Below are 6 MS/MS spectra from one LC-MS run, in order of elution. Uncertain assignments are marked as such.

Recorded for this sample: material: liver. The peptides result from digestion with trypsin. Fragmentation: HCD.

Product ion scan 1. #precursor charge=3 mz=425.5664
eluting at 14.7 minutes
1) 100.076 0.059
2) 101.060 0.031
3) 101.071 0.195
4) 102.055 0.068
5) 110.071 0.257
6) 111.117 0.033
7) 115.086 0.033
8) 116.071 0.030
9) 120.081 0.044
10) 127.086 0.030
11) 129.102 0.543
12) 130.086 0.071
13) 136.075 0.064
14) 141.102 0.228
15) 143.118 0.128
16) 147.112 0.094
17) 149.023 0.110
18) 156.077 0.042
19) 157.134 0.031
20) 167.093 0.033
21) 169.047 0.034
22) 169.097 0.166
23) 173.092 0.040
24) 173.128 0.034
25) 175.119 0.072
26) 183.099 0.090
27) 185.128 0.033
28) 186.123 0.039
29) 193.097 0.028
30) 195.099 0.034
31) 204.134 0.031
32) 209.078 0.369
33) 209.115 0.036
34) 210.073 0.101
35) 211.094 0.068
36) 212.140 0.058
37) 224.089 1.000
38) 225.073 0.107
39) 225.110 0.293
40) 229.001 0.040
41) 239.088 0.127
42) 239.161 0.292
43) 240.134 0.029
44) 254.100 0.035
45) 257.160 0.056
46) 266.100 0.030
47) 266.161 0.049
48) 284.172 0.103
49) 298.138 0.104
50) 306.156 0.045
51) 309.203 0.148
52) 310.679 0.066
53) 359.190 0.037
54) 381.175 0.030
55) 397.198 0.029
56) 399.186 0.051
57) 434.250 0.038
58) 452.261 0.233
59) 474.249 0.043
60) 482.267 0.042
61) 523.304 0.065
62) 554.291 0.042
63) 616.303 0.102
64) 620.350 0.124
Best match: (+57.02)-AKPAETPAPAHK
Estimated probability: 0.65
Alternatives: AK(+57.02)PAETPAPAHK (confidence 0.05)
Same sequence; the site is what is uncertain.
Annotation for the first candidate:
- 129.102: y1-H2O
- 110.071: immonium H
- 452.261: y4
- 101.071: a1
- 169.097: b3-NH3^2
- 620.350: y6
- 298.138: int PAE
- 284.172: y2
- 147.112: y1
- 130.086: y1-NH3
- 102.055: immonium E
- 310.679: y6^2
- 257.160: b2
- 399.186: int PAET
- 266.161: y2-H2O
- 306.156: int PAH
- 120.081: b2-H2O^2
- 474.249: int PAPAH
- 554.291: b5
- 434.250: y4-H2O
- 240.134: b2-NH3

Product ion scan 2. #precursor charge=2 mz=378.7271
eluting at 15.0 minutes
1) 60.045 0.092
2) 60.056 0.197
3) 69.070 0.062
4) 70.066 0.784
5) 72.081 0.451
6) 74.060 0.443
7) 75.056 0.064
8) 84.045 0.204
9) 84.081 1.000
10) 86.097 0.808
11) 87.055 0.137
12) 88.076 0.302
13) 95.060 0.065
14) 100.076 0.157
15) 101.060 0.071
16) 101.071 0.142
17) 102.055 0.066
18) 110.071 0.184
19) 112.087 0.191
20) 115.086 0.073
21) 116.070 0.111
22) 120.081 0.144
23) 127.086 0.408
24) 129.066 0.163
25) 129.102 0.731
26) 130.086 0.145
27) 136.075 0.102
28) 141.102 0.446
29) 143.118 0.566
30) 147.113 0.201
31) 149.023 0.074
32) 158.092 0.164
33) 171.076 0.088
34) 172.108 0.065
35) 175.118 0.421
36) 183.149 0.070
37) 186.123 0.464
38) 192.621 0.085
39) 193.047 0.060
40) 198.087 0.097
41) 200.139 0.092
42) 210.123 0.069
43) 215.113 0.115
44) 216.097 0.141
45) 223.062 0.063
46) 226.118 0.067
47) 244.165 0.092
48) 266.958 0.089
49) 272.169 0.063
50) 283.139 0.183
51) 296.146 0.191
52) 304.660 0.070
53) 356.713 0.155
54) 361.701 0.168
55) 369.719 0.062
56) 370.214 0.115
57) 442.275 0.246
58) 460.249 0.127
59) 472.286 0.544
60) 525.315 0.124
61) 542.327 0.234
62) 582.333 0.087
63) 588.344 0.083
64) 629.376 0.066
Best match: RTGPLGR
Estimated probability: 0.30
Alternatives: nothing close
Annotation:
- 86.097: immonium L/I
- 70.066: immonium P
- 74.060: immonium T
- 175.118: y1
- 442.275: y4
- 112.087: immonium R-NH3
- 158.092: y1-NH3
- 525.315: b5
- 215.113: y2-NH3
- 370.214: p-NH3^2
- 582.333: b6
- 369.719: p-H2O^2

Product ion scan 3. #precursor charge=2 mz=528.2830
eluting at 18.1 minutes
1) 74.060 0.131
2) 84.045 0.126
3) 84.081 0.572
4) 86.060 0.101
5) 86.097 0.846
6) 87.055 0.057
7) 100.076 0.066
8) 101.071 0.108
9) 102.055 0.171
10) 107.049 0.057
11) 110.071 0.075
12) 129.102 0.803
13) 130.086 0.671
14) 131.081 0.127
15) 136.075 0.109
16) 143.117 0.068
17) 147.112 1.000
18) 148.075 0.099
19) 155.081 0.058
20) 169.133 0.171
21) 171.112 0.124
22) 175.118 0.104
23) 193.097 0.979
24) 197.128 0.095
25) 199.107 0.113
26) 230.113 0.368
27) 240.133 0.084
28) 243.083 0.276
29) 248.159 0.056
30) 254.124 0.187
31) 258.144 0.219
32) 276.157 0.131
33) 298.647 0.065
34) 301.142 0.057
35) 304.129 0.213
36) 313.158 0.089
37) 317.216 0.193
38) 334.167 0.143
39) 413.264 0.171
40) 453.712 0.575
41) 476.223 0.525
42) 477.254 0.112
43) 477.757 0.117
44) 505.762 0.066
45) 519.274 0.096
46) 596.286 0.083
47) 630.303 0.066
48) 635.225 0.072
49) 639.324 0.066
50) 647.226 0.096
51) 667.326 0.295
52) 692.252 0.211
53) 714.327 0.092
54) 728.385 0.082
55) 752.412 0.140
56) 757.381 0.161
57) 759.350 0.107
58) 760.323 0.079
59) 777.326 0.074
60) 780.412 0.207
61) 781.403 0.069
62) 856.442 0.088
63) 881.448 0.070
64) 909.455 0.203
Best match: (+57.02)-NRPGNALEK
Estimated probability: 0.45
Alternatives: nothing close
Annotation:
- 147.112: y1
- 86.097: immonium L/I
- 129.102: y1-H2O
- 130.086: y1-NH3
- 84.081: immonium K-NH3
- 667.326: b6
- 258.144: y2-H2O
- 780.412: b7
- 909.455: b8
- 102.055: immonium E
- 334.167: b6^2
- 752.412: a7
- 276.157: y2
- 84.045: immonium E-H2O
- 519.274: p-H2O^2
- 596.286: b5
- 728.385: y7
- 298.647: b5^2
- 87.055: immonium N

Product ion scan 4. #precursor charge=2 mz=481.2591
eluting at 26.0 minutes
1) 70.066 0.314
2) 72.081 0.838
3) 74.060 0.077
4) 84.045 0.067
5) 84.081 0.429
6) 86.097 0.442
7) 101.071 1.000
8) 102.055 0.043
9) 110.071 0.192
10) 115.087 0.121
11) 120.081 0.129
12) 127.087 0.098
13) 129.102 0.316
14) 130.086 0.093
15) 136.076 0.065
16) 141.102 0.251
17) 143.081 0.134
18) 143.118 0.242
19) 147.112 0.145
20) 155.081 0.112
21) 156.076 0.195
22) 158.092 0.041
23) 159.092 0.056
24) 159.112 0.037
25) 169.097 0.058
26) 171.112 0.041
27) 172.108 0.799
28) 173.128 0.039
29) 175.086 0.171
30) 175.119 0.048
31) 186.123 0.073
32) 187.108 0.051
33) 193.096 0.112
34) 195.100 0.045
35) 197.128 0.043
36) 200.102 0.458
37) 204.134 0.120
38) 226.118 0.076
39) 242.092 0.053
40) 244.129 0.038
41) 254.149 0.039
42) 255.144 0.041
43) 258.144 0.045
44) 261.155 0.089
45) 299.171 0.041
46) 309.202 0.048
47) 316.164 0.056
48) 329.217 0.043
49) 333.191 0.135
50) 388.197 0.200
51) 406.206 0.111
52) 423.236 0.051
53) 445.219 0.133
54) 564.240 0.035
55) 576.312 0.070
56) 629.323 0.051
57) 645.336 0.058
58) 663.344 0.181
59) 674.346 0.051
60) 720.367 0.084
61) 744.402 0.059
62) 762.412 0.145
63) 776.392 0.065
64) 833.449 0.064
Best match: unknown

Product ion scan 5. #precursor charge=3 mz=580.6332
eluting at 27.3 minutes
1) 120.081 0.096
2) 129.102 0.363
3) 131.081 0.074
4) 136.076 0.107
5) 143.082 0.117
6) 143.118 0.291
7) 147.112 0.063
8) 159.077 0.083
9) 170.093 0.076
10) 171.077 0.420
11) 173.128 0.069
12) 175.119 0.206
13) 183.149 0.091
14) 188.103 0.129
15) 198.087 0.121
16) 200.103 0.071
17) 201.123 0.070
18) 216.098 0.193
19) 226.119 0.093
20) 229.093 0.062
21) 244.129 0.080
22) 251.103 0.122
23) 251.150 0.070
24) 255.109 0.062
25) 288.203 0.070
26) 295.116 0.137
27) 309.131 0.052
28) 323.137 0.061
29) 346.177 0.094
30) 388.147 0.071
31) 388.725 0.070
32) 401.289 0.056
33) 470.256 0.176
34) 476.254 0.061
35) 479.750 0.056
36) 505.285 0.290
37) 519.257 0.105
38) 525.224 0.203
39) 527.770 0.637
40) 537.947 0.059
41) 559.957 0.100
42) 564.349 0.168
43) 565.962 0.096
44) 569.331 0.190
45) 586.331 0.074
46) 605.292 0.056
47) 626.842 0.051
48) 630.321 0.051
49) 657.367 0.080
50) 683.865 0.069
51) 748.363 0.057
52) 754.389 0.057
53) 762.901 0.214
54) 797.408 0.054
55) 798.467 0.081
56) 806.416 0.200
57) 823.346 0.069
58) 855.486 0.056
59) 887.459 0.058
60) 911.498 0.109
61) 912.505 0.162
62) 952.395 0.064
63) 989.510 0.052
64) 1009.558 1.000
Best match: (+57.02)-ASGTNDKPGGPHYILR
Estimated probability: 0.70
Alternatives: nothing close
Annotation:
- 1009.558: y9
- 505.285: y9^2
- 762.901: y14^2
- 175.119: y1
- 806.416: y15^2
- 216.098: b2
- 569.331: y10^2
- 564.349: y4
- 912.505: y8
- 188.103: a2
- 198.087: b2-H2O
- 136.076: immonium Y
- 159.077: int GT
- 798.467: y6
- 244.129: int DK
- 131.081: int GT-CO
- 388.147: int GTND
- 288.203: y2
- 683.865: y12^2
- 255.109: b3-H2O
- 537.947: y15^3
- 754.389: y14-NH3^2
- 855.486: y7
- 401.289: y3
- 797.408: y15-H2O^2
- 626.842: y11^2

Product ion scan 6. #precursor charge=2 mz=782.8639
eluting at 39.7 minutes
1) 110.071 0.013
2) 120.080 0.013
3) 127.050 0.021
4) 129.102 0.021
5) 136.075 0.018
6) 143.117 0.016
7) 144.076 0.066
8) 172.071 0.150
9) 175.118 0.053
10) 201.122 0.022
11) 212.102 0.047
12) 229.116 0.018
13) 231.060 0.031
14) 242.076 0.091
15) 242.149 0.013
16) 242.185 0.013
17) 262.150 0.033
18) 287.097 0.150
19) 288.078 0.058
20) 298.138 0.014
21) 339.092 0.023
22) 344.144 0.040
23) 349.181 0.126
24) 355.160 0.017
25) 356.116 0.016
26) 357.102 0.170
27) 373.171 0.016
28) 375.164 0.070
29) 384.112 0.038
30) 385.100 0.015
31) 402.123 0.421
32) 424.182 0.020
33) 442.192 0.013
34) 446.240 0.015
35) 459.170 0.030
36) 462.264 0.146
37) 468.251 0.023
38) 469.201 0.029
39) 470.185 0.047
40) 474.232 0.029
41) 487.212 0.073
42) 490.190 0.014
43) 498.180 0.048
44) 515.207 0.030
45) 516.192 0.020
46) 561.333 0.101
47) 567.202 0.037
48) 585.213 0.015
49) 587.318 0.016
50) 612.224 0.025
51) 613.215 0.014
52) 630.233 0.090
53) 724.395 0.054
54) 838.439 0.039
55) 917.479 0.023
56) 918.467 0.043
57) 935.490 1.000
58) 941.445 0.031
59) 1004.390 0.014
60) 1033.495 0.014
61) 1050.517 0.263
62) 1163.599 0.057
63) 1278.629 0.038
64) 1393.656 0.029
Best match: (+57.02)-GGDDLDPNYVLSSR
Estimated probability: 0.55
Alternatives: nothing close
Annotation:
- 935.490: y8
- 402.123: b4
- 1050.517: y9
- 172.071: b2
- 287.097: b3
- 462.264: y4
- 349.181: y3
- 561.333: y5
- 630.233: b6
- 487.212: a5
- 375.164: int PNY
- 144.076: a2
- 1163.599: y10
- 724.395: y6
- 175.118: y1
- 212.102: int PN
- 918.467: y8-NH3
- 344.144: int DDL
- 838.439: y7
- 1278.629: y11
- 384.112: b4-H2O
- 262.150: y2
- 231.060: int DD
- 459.170: int DDLD
- 515.207: b5
- 1393.656: y12
- 474.232: int PNYV
- 612.224: b6-H2O
- 917.479: y8-H2O
- 468.251: y8^2
- 201.122: int LS
- 136.075: immonium Y
- 229.116: int DL
- 587.318: int PNYVL
- 1033.495: y9-NH3
- 1004.390: b9
- 490.190: int DPNY